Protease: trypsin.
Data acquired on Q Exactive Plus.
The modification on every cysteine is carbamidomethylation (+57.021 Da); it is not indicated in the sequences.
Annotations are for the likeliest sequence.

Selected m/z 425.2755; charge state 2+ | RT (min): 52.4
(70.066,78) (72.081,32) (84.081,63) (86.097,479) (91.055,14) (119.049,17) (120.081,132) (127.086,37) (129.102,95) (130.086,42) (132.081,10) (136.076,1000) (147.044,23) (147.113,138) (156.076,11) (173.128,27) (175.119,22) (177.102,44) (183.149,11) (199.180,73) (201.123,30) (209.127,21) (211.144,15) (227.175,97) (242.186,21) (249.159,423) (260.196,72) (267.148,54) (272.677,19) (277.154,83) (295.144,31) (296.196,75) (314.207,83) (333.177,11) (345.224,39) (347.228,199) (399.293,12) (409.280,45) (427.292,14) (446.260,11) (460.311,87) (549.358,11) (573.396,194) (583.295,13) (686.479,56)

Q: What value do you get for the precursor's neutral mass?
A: By the relation M = (m/z − 1.00728) × 2, M is 848.536 Da.

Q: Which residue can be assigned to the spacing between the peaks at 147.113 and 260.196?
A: Difference 113.083, in line with leucine or isoleucine (L/I) (residue mass 113.084).

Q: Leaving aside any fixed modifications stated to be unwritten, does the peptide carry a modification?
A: The answer is no.

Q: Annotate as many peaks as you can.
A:
147.113	y1+ +K
260.196	y2+ +L
347.228	y3+ +S
460.311	y4+ +I
573.396	y5+ +L
686.479	y6+ +L
277.154	b2+ +YL
129.102	y1-H2O+
130.086	y1-NH3+
242.186	y2-H2O+
249.159	a2+
173.128	internal IS-CO
199.180	internal LL-CO
201.123	internal IS
227.175	internal LL
296.196	internal LIS-H2O
314.207	internal LIS
427.292	internal LLIS
84.081	Imm-K-NH3
86.097	Imm-L/I
136.076	Imm-Y

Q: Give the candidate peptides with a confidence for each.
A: YLLISLK
Reliability: very high

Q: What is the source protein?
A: Small ribosomal subunit protein uS8c (rps8, A0T0J2), residues 58 to 64.

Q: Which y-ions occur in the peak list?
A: y1, y2, y3, y4, y5 and y6.

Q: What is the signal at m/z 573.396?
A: m/z 573.396 corresponds to y5+, i.e. the last 5 residues (LISLK), charge 1+.

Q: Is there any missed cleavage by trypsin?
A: No, none.